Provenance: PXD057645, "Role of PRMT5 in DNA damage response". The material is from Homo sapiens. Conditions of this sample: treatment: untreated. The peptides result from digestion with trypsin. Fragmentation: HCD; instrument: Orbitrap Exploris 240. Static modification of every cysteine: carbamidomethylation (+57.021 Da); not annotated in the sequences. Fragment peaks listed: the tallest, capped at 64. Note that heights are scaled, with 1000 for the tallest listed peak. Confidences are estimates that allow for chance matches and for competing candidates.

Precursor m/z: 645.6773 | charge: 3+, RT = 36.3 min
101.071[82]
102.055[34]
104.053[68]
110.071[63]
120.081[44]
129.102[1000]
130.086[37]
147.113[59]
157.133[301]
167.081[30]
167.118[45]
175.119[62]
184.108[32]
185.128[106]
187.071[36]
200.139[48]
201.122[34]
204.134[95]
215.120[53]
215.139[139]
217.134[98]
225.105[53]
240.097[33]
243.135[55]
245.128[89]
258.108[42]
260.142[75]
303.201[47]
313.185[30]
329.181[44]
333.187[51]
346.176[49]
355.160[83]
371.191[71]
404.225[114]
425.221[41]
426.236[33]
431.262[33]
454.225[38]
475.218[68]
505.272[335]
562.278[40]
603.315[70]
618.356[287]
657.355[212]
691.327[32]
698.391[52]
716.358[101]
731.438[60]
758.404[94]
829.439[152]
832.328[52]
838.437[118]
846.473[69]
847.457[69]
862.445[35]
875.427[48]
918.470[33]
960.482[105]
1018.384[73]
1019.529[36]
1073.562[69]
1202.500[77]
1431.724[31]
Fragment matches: 147.113 [y1] | 204.134 [y2] | 303.201 [y3] | 431.262 [y4] | 657.355 [y6] | 329.181 [y6 2+] | 758.404 [y7] | 829.439 [y8] | 960.482 [y9] | 1073.562 [y10] | 838.437 [y15 2+] | 260.142 [b2] | 862.445 [b7] | 129.102 [y1-H2O] | 130.086 [y1-NH3] | 371.191 [y7-NH3 2+] | 346.176 [internal-PFT] | 355.160 [internal-PEQ] | 475.218 [internal-PFTE] | 603.315 [internal-PFTEK] | 101.071 [imm Q] | 102.055 [imm E] | 104.053 [imm M] | 120.081 [imm F]
Peptide call: KMPFTEKIMATPEQVGK (99%)
Formula: C86H143N21O25S2; Share of listed intensity explained: 48%; Bonds covered: 10 of 16; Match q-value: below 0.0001; From protein: X-ray repair cross-complementing protein 6 (XRCC6, P12956); Protein positions: 445-461; Species: Homo sapiens